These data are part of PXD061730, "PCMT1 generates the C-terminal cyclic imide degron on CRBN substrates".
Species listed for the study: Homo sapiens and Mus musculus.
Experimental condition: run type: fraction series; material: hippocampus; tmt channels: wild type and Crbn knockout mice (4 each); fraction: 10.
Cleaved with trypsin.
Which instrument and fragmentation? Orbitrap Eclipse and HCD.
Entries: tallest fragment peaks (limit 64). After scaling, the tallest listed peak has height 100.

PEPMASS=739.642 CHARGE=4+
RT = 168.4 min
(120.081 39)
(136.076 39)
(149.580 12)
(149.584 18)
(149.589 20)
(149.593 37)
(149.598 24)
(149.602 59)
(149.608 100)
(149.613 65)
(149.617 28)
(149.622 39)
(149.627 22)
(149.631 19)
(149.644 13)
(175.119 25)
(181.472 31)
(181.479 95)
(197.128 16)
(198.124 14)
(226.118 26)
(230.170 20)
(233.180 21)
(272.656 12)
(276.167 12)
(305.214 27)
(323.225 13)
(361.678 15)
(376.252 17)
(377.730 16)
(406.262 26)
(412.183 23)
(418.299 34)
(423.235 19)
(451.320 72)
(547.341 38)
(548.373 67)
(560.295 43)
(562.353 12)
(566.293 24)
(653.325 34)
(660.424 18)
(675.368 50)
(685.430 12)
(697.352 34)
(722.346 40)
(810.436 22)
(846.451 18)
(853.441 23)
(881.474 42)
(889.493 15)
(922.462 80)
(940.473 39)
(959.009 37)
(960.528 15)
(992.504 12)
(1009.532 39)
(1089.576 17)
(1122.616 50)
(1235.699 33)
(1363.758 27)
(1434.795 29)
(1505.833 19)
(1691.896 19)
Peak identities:
| m/z | ion |
|---|---|
| 175.119 | y1 |
| 276.167 | y2 |
| 423.235 | y3 |
| 560.295 | y4 |
| 697.352 | y5 |
| 810.436 | y6 |
| 881.474 | y7 |
| 1009.532 | y8 |
| 1122.616 | y9 |
| 1235.699 | y10 |
| 1363.758 | y11 |
| 1434.795 | y12 |
| 1505.833 | y13 |
| 1691.896 | y15 |
| 846.451 | y15^2+ |
| 959.009 | y17^2+ |
| 406.262 | b1 |
| 566.293 | b2 |
| 653.325 | b3 |
| 853.441 | b5 |
| 940.473 | b6 |
| 992.504 | y8-NH3 |
| 722.346 | b4-H2O |
| 922.462 | b6-H2O |
| 412.183 | internal PQGE |
| 120.081 | immonium F |
| 305.214 | tag ion |
Ranking:
- (tmtpro)-TC(cam)SSLSVPQGEAAQLLQALHHFTR, 0.99
Modified residues: a TMTpro tag on the N-terminus and carbamidomethylation on C2
Monoisotopic mass: 2954.5357 Da
Explained intensity: 42%
Bonds covered: 20 of 23
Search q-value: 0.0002
From protein: COMM domain-containing protein 9 (Commd9, Q8K2Q0)
Position in protein: 46-69
Neutral mass: 2954.539 Da
Order not shown by the fragments: S4-L5, P8-Q9, G10-E11
Apparently also in the isolation window: (tmtpro)-IEIGDGAELTAEFLYDEVHPK(tmtpro) (4+), giving y1 451.320, b2 547.341, y2 548.373, b3 660.424, y3 685.430, b6 889.493, b7 960.528, b8 1089.576